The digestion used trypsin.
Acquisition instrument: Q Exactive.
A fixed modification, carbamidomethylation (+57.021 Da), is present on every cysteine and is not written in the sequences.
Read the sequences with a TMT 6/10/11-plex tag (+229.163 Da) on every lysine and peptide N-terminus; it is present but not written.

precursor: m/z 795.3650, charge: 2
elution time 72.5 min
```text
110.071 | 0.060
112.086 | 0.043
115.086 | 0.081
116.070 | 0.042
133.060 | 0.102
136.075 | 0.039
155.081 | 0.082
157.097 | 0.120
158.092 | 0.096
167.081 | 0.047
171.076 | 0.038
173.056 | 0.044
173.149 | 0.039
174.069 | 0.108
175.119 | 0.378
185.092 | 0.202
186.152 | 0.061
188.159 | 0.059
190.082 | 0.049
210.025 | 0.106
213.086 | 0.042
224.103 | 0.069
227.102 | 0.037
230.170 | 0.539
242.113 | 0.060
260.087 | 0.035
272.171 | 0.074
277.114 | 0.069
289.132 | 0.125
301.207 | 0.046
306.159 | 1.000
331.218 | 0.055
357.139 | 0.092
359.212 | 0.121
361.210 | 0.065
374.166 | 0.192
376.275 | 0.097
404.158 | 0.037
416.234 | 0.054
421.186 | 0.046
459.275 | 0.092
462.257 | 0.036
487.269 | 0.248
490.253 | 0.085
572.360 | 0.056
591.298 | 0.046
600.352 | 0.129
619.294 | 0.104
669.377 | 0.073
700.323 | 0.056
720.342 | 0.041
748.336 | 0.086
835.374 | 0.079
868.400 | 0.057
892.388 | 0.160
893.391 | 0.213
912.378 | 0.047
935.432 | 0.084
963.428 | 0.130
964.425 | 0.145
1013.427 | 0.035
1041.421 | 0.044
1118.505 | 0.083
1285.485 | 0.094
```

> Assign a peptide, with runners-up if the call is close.
1. MEEESGAPGVPSGN [0.90]

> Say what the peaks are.
intact tag = 230.170; y4 = 374.166; b6 = 892.388; b7 isotope = 964.425; b7 = 963.428; b3 = 619.294; y1 = 133.060; y4-NH3 = 357.139; b4 = 748.336; b2 = 490.253; a7 = 935.432; b5 = 835.374; y3 = 277.114; b1 = 361.210; y2 = 190.082; a3 = 591.298; y2-NH3 = 173.056; a4 = 720.342; a2 = 462.257; y3-NH3 = 260.087

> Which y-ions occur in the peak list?
y1, y2, y3 and y4.